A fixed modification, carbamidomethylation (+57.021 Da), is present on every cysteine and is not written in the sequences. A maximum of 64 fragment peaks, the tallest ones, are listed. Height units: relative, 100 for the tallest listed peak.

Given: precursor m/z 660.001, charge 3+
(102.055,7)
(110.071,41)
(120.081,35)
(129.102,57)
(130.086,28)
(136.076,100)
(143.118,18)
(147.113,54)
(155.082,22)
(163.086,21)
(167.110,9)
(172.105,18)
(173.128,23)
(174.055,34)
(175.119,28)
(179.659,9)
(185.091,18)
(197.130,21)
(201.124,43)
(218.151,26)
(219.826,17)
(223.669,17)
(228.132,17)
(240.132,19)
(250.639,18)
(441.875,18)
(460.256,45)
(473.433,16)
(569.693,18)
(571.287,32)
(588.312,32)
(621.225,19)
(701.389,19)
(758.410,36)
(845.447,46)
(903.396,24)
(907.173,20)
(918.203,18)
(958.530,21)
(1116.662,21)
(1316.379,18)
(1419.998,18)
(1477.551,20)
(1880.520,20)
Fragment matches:
- y1+ +K, 147.113
- y2+ +A, 218.151
- y5+ +GGQ, 460.256
- y6+ +Q, 588.312
- y7+ +L, 701.389
- y8+ +G, 758.410
- y9+ +S, 845.447
- y10+ +L, 958.530
- y1-H2O+, 129.102
- y1-NH3+, 130.086
- y2-NH3+, 201.124
- y6-NH3+, 571.287
- b9-H2O+, 903.396
- a1+, 102.055
- internal PG, 155.082
- internal SP, 185.091
- Imm-Y, 136.076
Sequence: ESATSPGQYVLSGLQGGQAK - 90%
Modifications: none; Monoisotopic mass: 1976.9803 Da; Explained intensity: 53%; Bond coverage: 8 of 19; Measured neutral mass: 1976.981 Da

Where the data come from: Precursors were fragmented using HCD. Sample: chemically synthesised peptides.